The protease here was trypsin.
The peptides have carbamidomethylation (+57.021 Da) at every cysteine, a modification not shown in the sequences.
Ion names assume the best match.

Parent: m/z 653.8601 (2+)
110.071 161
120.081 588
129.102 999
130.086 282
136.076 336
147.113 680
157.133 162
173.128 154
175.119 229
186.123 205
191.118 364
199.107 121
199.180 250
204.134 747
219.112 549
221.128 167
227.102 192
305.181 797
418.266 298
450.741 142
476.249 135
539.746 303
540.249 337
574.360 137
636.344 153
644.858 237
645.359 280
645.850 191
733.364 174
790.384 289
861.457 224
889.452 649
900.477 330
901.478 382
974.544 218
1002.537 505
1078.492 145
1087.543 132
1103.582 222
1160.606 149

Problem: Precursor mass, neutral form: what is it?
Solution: 1305.706 Da, the result of (m/z minus 1.00728) times 2.

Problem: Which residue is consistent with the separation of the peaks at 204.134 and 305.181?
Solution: The distance between the peaks is 101.047, which fits the residue mass of threonine (T), 101.048.

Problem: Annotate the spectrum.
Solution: [(147.113, "y_1"), (204.134, "y_2"), (305.181, "y_3"), (418.266, "y_4"), (574.360, "y_6"), (733.364, "b_6"), (790.384, "b_7"), (889.452, "b_8"), (1002.537, "b_9"), (1103.582, "b_10"), (1160.606, "b_11"), (129.102, "y_1-H2O"), (130.086, "y_1-NH3"), (186.123, "y_2-H2O"), (861.457, "a_8"), (974.544, "a_9"), (644.858, "p-H2O++"), (136.076, "Y immonium"), (645.359, "p-H2O++ M+1")]

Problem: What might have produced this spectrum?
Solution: NRGLYEGVLTGK
Estimated confidence: 99%

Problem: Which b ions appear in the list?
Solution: b6, b7, b8, b9, b10 and b11.

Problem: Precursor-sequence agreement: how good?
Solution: The m/z should be 653.8593 in theory, so the error is +1.2 ppm.

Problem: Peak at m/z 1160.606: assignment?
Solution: The m/z 1160.606 peak is b_11, meaning the first 11 residues (NRGLYEGVLTG), charge 1+.

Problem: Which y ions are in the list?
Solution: y1, y2, y3, y4 and y6.